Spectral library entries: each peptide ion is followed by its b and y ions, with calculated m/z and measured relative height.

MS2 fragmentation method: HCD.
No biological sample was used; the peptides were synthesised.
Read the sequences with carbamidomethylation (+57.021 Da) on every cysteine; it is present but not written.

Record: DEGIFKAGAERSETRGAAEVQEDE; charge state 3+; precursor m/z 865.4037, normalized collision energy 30
148.060	21	y1
245.077	47	b2
263.087	21	y2
302.098	95	b3
392.130	5	y3
415.182	21	b4
520.189	5	y4
917.414	26	y17 2+
952.933	74	y18 2+
988.477	26	b19 2+
1016.980	58	y19 2+
1038.011	16	b20 2+
1090.514	100	y20 2+
1102.041	32	b21 2+
1166.562	16	b22 2+
1175.567	26	y22 2+
1204.544	11	y11
1224.075	5	b23 2+

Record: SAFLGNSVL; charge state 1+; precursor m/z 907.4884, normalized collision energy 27
231.170	14	y2
306.145	100	b3
318.202	6	y3
419.229	41	b4
476.250	35	b5
489.267	31	y5
590.293	43	b6
602.351	55	y6
677.325	99	b7
749.419	51	y7
776.394	45	b8

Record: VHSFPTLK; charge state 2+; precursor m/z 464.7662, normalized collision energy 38
147.113	100	y1
237.135	87	b2
260.197	36	y2
324.167	17	b3
361.245	14	y3
415.232	12	y7 2+
458.297	69	y4
471.235	10	b4
605.366	13	y5
692.398	23	y6

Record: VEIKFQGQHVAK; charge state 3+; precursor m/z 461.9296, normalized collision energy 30
147.113	53	y1
218.150	44	y2
229.118	63	b2
317.218	24	y3
454.277	15	y4
457.746	14	y8 2+
521.793	76	y9 2+
534.285	18	b9 2+
578.335	100	y10 2+
583.819	5	b10 2+
639.357	42	y6
642.857	65	y11 2+
745.424	5	b6
767.416	31	y7
914.484	80	y8
930.504	4	b8
1042.579	7	y9

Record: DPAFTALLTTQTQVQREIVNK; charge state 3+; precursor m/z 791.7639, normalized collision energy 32
147.113	14	y1
213.087	50	b2
261.156	34	y2
284.124	100	b3
360.224	14	y3
431.193	19	b4
473.308	4	y4
532.240	11	b5
603.277	10	b6
671.875	5	y11 2+
716.361	11	b7
722.399	14	y12 2+
758.452	5	y6
772.923	30	y13 2+
829.445	36	b8
886.007	30	y15 2+
886.510	37	y7
921.526	35	y16 2+
930.493	5	b9
972.050	68	y17 2+
985.579	9	y8
1031.541	3	b10
1045.584	37	y18 2+
1081.102	11	y19 2+
1113.637	6	y9
1129.629	3	y20 2+
1214.685	12	y10
1342.744	9	y11
1443.791	8	y12
1544.839	11	y13
1657.923	5	y14

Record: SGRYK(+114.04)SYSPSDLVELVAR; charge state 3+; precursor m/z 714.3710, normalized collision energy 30
145.061	3	b2
175.119	12	y1
246.156	9	y2
301.162	6	b3
345.224	15	y3
397.201	4	b6 2+
458.309	28	y4
464.225	5	b4
478.733	6	b7 2+
522.249	24	b8 2+
549.811	54	y10 2+
570.775	10	b9 2+
587.351	100	y5
593.327	8	y11 2+
614.291	6	b10 2+
671.805	24	b11 2+
686.420	84	y6
706.363	19	b5
718.375	5	y13 2+
728.347	30	b12 2+
777.881	7	b13 2+
793.395	16	b6
799.504	31	y7
842.402	6	b14 2+
914.531	35	y8
920.976	2	y15 2+
956.458	27	b7
1001.563	38	y9
1043.490	64	b8
1098.615	65	y10
1185.647	16	y11
1342.602	6	b11

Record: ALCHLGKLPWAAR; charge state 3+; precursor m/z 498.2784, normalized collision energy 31
175.119	10	y1
185.128	11	b2
246.156	3	y2
300.666	75	y5 2+
317.193	18	y3
345.159	4	b3
357.208	5	y6 2+
390.713	6	b7 2+
447.255	13	b8 2+
449.767	3	y8 2+
482.218	8	b4
495.781	3	b9 2+
503.272	34	y4
506.309	4	y9 2+
574.838	16	y10 2+
595.302	15	b5
600.325	100	y5
624.340	1	b11 2+
652.324	8	b6
654.853	21	y11 2+
711.395	4	y12 2+
713.409	8	y6
780.419	13	b7
893.503	6	b8
898.526	9	y8
1011.610	4	y9

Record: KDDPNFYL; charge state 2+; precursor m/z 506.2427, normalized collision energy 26
132.102	30	y1
295.165	22	y2
359.156	9	b3
570.252	27	b5
717.320	100	b6
880.384	40	b7

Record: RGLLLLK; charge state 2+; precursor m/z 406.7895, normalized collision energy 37
147.113	44	y1
214.130	1	b2
260.197	13	y2
327.214	21	b3
373.281	1	y3
440.298	100	b4
553.382	82	b5
666.466	8	b6

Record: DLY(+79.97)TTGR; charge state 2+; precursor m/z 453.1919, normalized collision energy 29
175.119	14	y1
229.118	16	b2
232.140	14	y2
333.188	16	y3
395.678	10	y6 2+
434.236	40	y4
472.148	3	b3
677.265	100	y5